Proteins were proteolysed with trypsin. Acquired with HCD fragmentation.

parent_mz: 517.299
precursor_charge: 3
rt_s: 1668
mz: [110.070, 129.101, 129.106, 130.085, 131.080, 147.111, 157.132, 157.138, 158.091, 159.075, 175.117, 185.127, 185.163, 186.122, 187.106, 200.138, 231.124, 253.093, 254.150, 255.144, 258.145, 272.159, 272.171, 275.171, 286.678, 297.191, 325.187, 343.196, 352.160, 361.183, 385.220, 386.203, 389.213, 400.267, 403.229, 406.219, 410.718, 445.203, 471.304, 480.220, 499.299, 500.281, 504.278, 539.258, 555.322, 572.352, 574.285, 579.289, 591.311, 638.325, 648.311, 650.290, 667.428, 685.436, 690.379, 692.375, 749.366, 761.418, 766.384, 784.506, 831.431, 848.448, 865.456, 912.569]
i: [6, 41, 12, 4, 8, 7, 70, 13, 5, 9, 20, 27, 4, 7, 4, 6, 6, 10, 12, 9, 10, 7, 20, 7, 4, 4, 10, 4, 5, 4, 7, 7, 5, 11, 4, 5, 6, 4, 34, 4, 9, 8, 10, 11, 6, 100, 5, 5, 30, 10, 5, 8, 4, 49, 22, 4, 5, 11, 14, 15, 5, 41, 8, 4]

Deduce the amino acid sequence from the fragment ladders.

Precursor neutral mass is 1548.875 Da (m/z 517.299, charge state 3+).

Reading the y ions from the C-terminus, with water plus a proton (19.018) as the start:
y1 175.117: +156.099 = R
y2 272.171: +97.054 = P
y3 400.267: +128.096 = K
y4 471.304: +71.037 = A
y5 572.352: +101.048 = T
y6 685.436: +113.084 = L/I
y7 784.506: +99.070 = V
y8 912.569: +128.063 = Q
Gap from the last y ion to MH+: 637.31 = an unresolved gap

b ions read from the N-terminal end; the starting point is a proton (1.007):
b2 159.075: +158.068 = possibly A + S, or G + T
b ion 539.258: +380.183 = an unresolved gap
b ion 638.325: +99.067 = V
b ion 766.384: +128.059 = Q
b ion 865.456: +99.072 = V

Putting the steps together: {158.068}{380.183}VQVLTAKPR. This is not a full sequence. Any L could be I.

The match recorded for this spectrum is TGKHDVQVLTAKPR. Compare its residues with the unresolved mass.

158.068 = TG (calculated 158.069)
380.183 = KHD (calculated 380.181)
Its calculated mass is 1548.874 Da, and the precursor gives 1548.875.

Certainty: 0.99
Explained peaks:
y1+ +R	175.117
y2+ +P	272.171
y3+ +K	400.267
y4+ +A	471.304
y5+ +T	572.352
y5++	286.678
y6+ +L	685.436
y7+ +V	784.506
y8+ +Q	912.569
b2+ +TG	159.075
b5+ +KHD	539.258
b6+ +V	638.325
b7+ +Q	766.384
b8+ +V	865.456
y1-NH3+	158.091
y2-NH3+	255.144
y5-NH3+	555.322
y6-H2O+	667.428
b4-H2O+	406.219
b7-NH3+	749.366
a2+	131.080
GK internal	186.122
AK internal	200.138
HD internal	253.093
AKP internal	297.191
HDV internal	352.160
HDVQ internal	480.220
Imm-H	110.070